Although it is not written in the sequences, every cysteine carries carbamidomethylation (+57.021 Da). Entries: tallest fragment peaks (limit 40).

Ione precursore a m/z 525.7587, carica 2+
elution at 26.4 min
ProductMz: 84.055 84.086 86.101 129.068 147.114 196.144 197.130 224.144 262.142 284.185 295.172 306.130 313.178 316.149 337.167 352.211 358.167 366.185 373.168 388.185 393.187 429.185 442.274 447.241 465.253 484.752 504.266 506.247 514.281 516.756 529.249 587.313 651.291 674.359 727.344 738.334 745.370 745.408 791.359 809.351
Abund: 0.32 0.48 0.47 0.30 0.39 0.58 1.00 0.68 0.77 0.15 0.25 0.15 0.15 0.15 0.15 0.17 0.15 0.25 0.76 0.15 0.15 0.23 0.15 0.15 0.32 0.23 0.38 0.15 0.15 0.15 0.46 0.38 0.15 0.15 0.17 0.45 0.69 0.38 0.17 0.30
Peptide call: QIASM[Oxidation]LEDK
Chance of being right: 99%
Could also be: n/a
Chemical formula: C43H75N11O17S
Error: -3.3 ppm
Matched intensity: 36%
Backbone bonds with an ion: 5 of 8
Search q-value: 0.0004
Protein: Bifunctional DNA-directed RNA polymerase subunit beta-beta' (rpoBC, Q9ZK23)
Taxon: Helicobacter pylori
Order not fixed by the main ion series: Q1-A3, L6-E7
Assigned peaks: 262.142 is y(2), 373.168 is y(3)-H2O, 745.370 is y(7)-CH4SO, 529.249 is b(5)-H2O, 738.334 is y(6), 147.114 is y(1), 504.266 is y(4), 295.172 is b(3)-H2O, 791.359 is y(7)-H2O, 516.756 is precursor-H2O²⁺, 651.291 is y(5)

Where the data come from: Sample details: organism: Helicobacter pylori. Peptides were generated by digestion with trypsin.